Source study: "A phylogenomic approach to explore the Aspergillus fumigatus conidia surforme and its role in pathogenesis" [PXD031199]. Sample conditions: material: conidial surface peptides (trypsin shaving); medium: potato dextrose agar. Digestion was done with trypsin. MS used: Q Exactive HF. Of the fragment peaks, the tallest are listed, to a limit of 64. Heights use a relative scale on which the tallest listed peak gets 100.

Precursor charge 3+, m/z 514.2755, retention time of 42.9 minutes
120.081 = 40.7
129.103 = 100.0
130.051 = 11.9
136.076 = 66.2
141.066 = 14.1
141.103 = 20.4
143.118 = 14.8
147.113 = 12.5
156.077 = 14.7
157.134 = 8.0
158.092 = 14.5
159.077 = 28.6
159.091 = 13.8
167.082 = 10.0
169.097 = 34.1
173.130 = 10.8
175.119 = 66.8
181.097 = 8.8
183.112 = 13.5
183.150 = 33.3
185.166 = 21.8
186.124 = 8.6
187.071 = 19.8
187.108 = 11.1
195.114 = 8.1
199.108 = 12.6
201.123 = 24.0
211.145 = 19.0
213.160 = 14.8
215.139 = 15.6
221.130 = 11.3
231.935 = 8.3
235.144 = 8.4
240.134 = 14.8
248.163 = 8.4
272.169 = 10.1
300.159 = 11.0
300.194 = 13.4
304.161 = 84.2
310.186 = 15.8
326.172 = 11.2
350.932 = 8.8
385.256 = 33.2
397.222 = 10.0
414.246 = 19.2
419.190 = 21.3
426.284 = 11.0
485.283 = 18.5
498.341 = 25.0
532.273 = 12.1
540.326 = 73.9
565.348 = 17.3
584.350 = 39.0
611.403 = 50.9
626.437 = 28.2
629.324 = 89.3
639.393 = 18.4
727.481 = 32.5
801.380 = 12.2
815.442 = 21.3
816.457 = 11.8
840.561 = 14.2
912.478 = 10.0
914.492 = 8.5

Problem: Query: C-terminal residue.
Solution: Residue: arginine (R).

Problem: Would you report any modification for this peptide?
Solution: No, none.

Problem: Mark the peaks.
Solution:
- y1, 175.119
- y2, 304.161
- y3, 419.190
- y4, 532.273
- y5, 629.324
- y7, 801.380
- b4, 426.284
- b5, 540.326
- b6, 639.393
- b9, 912.478
- y1-NH3, 158.092
- b3-NH3, 310.186
- a6, 611.403
- int(DPI), 326.172

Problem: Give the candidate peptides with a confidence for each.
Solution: GRIVNVTGDPIDER
P(correct): 0.99
Alternative assignments: none found